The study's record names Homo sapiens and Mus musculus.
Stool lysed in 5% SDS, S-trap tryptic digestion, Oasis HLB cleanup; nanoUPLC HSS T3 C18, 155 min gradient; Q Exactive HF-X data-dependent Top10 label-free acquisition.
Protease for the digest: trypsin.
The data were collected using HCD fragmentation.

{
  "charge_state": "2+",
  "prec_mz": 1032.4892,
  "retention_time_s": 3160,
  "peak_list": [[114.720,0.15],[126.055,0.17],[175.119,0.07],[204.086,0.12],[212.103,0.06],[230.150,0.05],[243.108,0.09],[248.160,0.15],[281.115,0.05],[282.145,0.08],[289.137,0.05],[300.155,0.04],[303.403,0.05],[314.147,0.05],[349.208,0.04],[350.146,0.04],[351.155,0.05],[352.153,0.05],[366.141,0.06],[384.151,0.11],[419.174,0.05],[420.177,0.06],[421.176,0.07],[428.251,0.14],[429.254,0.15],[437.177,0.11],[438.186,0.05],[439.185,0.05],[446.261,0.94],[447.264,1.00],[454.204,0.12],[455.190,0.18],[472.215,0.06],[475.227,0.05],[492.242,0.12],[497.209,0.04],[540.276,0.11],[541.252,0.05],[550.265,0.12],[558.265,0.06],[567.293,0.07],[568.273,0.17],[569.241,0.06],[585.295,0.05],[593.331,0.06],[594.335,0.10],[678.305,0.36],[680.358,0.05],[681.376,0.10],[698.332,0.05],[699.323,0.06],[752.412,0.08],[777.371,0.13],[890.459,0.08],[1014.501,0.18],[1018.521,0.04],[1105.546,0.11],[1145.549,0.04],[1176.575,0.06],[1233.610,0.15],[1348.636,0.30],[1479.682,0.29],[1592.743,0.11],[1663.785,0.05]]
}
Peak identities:
  175.119 y1
  212.103 b3-H2O
  243.108 internal-AGN
  314.147 internal-AGNA
  384.151 b5-NH3
  428.251 internal-SQLV
  454.204 b6-H2O
  455.190 b6-NH3
  472.215 b6
  492.242 y2
  567.293 b7-H2O
  568.273 b7-NH3
  585.295 b7
  678.305 y4
  698.332 b8-H2O
  699.323 b8-NH3
  777.371 y5
  890.459 y6
  1018.521 y7
  1105.546 y8
  1176.575 y9
  1233.610 y10
  1348.636 y11
  1479.682 y12
  1592.743 y13
  1663.785 y14
Interpretation: GTAGNALMDGASQLVGEN(+203.08)R
Probability correct: 0.90
PTMs: an N-acetylhexosamine on N18; Error: +2.4 ppm; Bond coverage: 13 of 18; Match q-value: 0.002; Protein's organism: Mus musculus; Observed mass: 2062.964 Da